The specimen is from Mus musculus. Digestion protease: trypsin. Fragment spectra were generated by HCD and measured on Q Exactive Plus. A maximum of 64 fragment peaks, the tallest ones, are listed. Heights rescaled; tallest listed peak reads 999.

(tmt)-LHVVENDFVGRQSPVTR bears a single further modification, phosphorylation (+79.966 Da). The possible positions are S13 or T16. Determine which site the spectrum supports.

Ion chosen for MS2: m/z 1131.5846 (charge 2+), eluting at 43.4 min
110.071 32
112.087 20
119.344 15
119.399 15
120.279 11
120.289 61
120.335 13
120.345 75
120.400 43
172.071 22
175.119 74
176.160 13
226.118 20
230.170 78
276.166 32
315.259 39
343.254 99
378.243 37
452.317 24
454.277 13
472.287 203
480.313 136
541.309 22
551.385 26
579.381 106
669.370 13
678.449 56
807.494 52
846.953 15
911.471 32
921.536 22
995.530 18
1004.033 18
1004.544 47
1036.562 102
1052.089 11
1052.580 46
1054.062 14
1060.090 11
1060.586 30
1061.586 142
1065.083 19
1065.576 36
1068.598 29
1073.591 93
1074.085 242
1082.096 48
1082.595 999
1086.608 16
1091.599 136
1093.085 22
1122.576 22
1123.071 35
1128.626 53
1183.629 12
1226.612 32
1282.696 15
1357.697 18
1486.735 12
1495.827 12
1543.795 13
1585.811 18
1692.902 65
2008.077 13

Modification at S13 explains y2+ at 276.166 and y4+ at 472.287; modification at T16 does not. Answer: S13 ((tmt)-LHVVENDFVGRQS(ph)PVTR).

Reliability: 99%
Labelled peaks:
  175.119 y1+
  276.166 y2+
  472.287 y4+
  1226.612 y10+
  343.254 b1+
  480.313 b2+
  579.381 b3+
  678.449 b4+
  807.494 b5+
  921.536 b6+
  1036.562 b7+
  1183.629 b8+
  1282.696 b9+
  1495.827 b11+
  454.277 y4-H2O+
  541.309 y5-H3PO4+
  669.370 y6-H3PO4+
  1128.626 y10-H3PO4+
  1357.697 y12-H3PO4+
  1486.735 y13-H3PO4+
  1585.811 y14-H3PO4+
  911.471 y16-H3PO4++
  1692.902 b13-H3PO4+
  846.953 b13-H3PO4++
  995.530 b16-H3PO4++
  315.259 a1+
  452.317 a2+
  551.385 a3+
  1082.595 p-H3PO4++
  1122.576 p-H2O++
  1123.071 p-NH3++
  110.071 H immonium
  112.087 R-NH3 immonium
  230.170 tag ion